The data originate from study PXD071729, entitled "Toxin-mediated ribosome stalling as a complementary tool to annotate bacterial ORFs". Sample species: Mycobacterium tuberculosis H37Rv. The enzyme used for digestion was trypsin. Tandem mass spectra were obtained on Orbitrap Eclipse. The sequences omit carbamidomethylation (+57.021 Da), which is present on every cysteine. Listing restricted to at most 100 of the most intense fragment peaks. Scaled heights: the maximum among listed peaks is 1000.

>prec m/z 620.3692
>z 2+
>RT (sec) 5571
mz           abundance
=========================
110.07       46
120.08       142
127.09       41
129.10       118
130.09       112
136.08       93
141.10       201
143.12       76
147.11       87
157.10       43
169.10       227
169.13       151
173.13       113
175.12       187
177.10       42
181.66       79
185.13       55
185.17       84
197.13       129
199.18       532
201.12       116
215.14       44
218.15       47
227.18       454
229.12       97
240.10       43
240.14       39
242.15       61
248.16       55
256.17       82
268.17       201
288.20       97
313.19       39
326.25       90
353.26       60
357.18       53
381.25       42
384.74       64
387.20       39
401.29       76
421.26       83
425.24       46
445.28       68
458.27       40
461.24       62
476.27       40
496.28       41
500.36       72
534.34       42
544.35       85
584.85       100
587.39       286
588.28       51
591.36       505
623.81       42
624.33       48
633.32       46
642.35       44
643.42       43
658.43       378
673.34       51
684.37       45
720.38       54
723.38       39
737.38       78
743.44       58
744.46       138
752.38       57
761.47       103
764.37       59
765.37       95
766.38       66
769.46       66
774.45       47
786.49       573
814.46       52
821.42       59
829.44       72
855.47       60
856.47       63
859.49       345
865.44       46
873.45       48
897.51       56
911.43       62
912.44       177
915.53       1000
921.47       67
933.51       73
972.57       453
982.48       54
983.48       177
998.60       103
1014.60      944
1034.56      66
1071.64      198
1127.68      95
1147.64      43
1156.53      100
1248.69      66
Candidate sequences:
1. APVIDTVVNLAK (0.99)
Precursor error: +0.3 ppm
Bonds covered: 10 of 11
From protein: Glycine--tRNA ligase (glyQS, P9WFV7)
Measured neutral mass: 1238.724 Da
Order taken from the database: N9-L10
Interpreted peaks:
- 972.57: y9
- 859.49: y8
- 169.10: b2
- 268.17: b3
- 141.10: a2
- 1071.64: y10
- 744.46: y7
- 129.10: y1-H2O
- 201.12: y2-NH3
- 130.09: y1-NH3
- 584.85: y11²⁺
- 147.11: y1
- 544.35: y5
- 445.28: y4
- 353.26: a4
- 218.15: y2
- 425.24: internal PVID
- 643.42: y6
- 381.25: b4
- 496.28: b5
- 313.19: internal VVN